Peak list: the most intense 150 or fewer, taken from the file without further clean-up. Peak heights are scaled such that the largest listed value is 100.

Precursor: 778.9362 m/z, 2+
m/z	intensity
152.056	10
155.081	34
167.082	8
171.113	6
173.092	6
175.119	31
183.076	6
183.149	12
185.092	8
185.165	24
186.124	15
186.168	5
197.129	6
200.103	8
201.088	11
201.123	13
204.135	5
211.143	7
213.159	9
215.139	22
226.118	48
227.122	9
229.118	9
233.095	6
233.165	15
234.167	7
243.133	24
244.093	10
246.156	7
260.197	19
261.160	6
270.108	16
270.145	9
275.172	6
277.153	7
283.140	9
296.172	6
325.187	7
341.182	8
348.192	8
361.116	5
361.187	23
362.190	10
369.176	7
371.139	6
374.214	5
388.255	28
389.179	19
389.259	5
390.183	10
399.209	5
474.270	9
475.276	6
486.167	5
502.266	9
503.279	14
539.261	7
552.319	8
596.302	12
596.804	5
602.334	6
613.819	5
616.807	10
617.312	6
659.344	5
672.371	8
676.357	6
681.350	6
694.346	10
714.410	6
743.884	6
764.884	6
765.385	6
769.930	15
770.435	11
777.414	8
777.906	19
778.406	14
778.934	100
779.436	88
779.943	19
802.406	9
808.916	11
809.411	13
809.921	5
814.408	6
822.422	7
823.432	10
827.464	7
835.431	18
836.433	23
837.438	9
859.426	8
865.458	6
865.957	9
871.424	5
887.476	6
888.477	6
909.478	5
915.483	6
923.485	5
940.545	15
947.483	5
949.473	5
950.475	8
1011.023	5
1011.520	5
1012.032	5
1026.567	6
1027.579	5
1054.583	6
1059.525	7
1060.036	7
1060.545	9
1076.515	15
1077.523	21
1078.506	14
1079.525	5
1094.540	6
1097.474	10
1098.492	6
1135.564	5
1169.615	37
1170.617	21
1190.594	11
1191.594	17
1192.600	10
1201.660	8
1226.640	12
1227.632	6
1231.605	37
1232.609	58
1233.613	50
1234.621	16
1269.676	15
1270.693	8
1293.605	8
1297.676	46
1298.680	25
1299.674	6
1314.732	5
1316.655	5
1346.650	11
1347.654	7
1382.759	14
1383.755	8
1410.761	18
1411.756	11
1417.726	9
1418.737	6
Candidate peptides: {"ELISLRDQVDGAIK": 0.99}
Modified residues: none
Calculated monoisotopic mass: 1555.8570 Da
Share of listed intensity explained: 32%
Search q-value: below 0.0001
Precursor neutral mass: 1555.858 Da
Order taken from the database: S4-D7, Q8-V9
Ions assigned: [(778.934, "precursor^2+"), (779.436, "precursor^2+ isotope"), (1297.676, "b12"), (1169.615, "b10"), (388.255, "y4"), (1298.680, "b12 isotope"), (243.133, "b2"), (215.139, "a2"), (1170.617, "b10 isotope"), (260.197, "y2"), (779.943, "precursor^2+ 2nd isotope"), (1410.761, "b13"), (769.930, "precursor-H2O^2+"), (1269.676, "a12"), (1382.759, "a13"), (503.279, "y5"), (1226.640, "b11"), (770.435, "precursor-H2O^2+ isotope"), (1411.756, "b13 isotope"), (244.093, "int(DGA)"), (1383.755, "a13 isotope"), (1201.660, "y11"), (827.464, "b7"), (1054.583, "b9"), (1299.674, "b12 2nd isotope"), (714.410, "y13^2+"), (389.259, "y4 isotope"), (613.819, "b11^2+"), (1314.732, "y12")]

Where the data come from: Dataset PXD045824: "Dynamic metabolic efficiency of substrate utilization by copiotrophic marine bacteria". Species listed for the study: Alteromonas macleodii and Ruegeria pomeroyi DSS-3. Experimental condition: strain: DSS-3; material: cells; medium: glucose + acetate. The proteins underwent trypsin digestion. Mass spectrometer: Orbitrap Fusion.